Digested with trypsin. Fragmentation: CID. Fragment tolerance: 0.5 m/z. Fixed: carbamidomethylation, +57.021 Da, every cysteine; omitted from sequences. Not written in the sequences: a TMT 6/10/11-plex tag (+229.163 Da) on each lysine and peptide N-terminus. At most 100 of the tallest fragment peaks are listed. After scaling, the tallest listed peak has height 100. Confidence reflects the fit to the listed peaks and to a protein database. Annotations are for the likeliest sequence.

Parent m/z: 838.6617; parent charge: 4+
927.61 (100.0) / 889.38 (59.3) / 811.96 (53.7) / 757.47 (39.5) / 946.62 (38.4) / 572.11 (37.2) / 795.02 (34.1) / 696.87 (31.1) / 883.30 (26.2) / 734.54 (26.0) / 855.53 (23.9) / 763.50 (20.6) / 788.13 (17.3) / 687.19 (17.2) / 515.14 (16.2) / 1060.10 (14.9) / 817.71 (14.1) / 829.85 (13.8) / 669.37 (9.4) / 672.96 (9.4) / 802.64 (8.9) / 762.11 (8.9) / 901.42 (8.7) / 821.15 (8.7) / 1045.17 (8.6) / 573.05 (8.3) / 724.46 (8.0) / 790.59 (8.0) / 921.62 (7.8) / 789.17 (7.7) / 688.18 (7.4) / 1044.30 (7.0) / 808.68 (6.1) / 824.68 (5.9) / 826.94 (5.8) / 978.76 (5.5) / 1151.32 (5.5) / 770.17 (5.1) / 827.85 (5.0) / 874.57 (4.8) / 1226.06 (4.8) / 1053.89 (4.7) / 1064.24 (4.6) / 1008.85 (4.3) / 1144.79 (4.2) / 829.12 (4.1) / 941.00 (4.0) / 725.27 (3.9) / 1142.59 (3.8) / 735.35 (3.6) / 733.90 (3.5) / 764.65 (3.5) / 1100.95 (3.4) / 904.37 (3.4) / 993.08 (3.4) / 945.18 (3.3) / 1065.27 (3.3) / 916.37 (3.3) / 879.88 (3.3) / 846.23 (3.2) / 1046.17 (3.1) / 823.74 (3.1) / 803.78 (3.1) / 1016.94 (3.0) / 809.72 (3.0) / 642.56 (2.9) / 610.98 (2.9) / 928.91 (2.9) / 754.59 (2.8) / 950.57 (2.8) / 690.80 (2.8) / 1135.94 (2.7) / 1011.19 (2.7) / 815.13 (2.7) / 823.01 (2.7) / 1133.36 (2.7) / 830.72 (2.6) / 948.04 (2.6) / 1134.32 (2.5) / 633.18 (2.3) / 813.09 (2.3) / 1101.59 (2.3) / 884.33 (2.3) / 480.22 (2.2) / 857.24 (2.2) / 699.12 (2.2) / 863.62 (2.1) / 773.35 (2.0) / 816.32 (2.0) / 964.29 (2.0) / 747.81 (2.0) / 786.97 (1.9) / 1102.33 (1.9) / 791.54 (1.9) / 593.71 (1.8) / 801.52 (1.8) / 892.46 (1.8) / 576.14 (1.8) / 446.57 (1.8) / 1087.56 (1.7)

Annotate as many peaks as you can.
ion	m/z
y(4)	515.14
y(5)	572.11
y(5) M+1	573.05
b(15)+++	672.96
y(6)	687.19
y(6) M+1	688.18
b(16)+++	696.87
b(18)+++	763.50
y(7)	788.13
y(7) M+1	789.17
b(19)+++	817.71
b(20)+++	855.53
y(8)-H2O or b(21)-H2O+++	883.30
b(21)+++	889.38
y(8)	901.42
b(22)+++	927.61
b(23)+++	946.62
b(26)+++	1060.10

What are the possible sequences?
LLHHNDPEVLADSCWAISYLTDGPNER, 0.99